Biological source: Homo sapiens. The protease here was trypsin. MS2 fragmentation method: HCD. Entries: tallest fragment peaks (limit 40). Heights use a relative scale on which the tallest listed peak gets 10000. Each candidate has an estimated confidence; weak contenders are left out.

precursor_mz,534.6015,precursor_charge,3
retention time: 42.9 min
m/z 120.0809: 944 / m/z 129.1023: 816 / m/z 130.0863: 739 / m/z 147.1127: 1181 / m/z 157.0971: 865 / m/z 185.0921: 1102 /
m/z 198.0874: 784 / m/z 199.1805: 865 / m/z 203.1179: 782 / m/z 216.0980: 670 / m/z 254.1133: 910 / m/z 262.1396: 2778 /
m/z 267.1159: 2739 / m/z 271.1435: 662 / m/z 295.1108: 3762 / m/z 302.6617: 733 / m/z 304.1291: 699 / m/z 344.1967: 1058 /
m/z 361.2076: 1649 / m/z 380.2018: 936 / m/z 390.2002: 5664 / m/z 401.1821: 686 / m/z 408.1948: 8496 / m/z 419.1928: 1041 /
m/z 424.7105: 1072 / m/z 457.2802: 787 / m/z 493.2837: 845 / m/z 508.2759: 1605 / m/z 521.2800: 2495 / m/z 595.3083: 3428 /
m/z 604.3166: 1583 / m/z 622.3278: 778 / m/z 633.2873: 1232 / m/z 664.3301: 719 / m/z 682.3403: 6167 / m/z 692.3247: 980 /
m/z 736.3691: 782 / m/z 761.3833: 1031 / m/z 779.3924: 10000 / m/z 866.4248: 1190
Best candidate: M(ox)FLITNSPSSFVDK
Chance of being right: 0.99
Alternative assignments: none
Mods: oxidation on M1
Calculated mass: 1600.7807 Da
Protein: 5'-nucleotidase domain-containing protein 3 (NT5DC3, Q86UY8)
Location: 295-308
Taxon: Homo sapiens
Observed mass: 1600.783 Da
Order not shown by the fragments: M1-F2
Fragment ions: 779.3924 y(7) | 408.1948 b(3) | 682.3403 y(6) | 390.2002 y(7)²⁺ | 295.1108 b(2) | 595.3083 y(5) | 262.1396 y(2) | 267.1159 a(2) | 521.2800 b(4) | 361.2076 y(3) | 508.2759 y(4) | 604.3166 b(5)-H2O | 633.2873 int PSSFVD | 866.4248 y(8) | 147.1127 y(1) | 185.0921 int SP | 424.7105 y(8)-H2O²⁺ | 344.1967 b(3)-CH4SO | 419.1928 int PSSF | 761.3833 y(7)-H2O | 120.0809 imm F | 380.2018 a(3) | 157.0971 int SP-CO | 493.2837 a(4) | 129.1023 y(1)-H2O | 457.2802 b(4)-CH4SO | 198.0874 int TN-H2O | 736.3691 b(6) | 622.3278 b(5) | 130.0863 y(1)-NH3 | 664.3301 y(6)-H2O | 216.0980 int TN